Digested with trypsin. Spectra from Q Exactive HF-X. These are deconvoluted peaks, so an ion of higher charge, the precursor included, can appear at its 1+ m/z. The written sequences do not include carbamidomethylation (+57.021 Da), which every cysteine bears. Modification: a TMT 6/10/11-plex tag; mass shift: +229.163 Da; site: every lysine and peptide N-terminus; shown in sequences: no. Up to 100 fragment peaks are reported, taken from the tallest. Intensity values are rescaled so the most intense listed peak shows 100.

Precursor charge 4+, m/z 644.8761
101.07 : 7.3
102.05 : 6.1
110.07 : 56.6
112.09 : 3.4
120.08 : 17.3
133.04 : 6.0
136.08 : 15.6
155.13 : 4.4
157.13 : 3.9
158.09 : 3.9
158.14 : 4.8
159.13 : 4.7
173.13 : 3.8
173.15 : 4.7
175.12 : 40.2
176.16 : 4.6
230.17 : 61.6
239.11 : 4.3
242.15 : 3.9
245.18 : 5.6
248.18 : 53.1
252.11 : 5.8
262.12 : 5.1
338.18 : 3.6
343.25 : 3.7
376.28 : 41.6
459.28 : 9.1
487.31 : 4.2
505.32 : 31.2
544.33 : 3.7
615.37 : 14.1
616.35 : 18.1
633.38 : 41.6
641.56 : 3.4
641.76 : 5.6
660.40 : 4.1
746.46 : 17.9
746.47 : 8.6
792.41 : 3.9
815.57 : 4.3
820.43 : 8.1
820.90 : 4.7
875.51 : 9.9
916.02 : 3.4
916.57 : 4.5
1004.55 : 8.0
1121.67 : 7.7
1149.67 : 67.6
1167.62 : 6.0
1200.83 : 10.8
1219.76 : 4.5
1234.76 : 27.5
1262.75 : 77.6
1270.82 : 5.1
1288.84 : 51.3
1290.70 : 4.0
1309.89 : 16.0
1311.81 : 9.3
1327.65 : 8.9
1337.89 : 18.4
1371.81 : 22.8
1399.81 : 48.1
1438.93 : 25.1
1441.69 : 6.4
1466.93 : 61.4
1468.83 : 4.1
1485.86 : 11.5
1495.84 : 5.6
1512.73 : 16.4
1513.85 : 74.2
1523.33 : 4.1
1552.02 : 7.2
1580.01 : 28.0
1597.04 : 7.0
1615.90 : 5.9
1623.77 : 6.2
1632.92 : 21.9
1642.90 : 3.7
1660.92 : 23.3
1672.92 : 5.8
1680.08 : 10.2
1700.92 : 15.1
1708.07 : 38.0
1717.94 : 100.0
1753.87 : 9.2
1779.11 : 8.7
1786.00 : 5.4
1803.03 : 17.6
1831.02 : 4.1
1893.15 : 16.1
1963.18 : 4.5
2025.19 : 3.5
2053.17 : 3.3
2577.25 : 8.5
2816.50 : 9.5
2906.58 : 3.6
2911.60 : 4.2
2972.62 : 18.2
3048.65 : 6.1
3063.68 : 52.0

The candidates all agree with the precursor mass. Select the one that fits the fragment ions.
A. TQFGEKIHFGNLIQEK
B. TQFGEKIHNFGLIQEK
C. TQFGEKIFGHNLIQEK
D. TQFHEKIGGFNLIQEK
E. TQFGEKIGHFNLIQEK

B, namely TQFGEKIHNFGLIQEK.

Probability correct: 99%
Fragment matches:
m/z 376.28: y1 +K
m/z 505.32: y2 +E
m/z 633.38: y3 +Q
m/z 746.46: y4 +I
m/z 916.57: y6 +GL
m/z 459.28: b2 +TQ
m/z 792.41: b5 +FGE
m/z 1149.67: b6 +K
m/z 1262.75: b7 +I
m/z 1399.81: b8 +H
m/z 1513.85: b9 +N
m/z 1660.92: b10 +F
m/z 1717.94: b11 +G
m/z 1831.02: b12 +L
m/z 916.02: b12(2+)
m/z 487.31: y2-18
m/z 615.37: y3-18
m/z 616.35: y3-17
m/z 1495.84: b9-18
m/z 1642.90: b10-18
m/z 1700.92: b11-17
m/z 1121.67: a6
m/z 1234.76: a7
m/z 1371.81: a8
m/z 1485.86: a9
m/z 1632.92: a10
m/z 1803.03: a12
m/z 242.15: int(IQ)
m/z 252.11: int(HN)
m/z 262.12: int(NF)
m/z 544.33: int(GEK)
m/z 101.07: imm(Q)
m/z 102.05: imm(E)
m/z 110.07: imm(H)
m/z 120.08: imm(F)
m/z 230.17: cleaved tag